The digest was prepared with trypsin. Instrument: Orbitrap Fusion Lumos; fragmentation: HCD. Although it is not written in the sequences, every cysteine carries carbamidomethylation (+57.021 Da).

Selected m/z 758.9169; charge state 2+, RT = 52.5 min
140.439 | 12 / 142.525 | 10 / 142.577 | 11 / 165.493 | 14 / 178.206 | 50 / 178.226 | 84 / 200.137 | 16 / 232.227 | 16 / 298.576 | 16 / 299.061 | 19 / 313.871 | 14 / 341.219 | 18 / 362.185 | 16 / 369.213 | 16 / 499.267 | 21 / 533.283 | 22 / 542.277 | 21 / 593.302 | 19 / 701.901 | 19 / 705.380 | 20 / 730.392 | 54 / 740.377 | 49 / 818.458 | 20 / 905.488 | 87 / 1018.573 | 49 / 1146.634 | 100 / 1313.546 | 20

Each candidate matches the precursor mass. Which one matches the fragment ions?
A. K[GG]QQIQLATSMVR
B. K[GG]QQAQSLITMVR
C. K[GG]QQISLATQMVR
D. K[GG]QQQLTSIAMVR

Choice C (K[GG]QQISLATQMVR). Matched b and y ions: 5 for A, 3 for B, 7 for C and 3 for D.

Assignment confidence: 0.99
Explained peaks: b3 at 499.267, y4 at 533.283, y6 at 705.380, y7 at 818.458, y8 at 905.488, y9 at 1018.573, y10 at 1146.634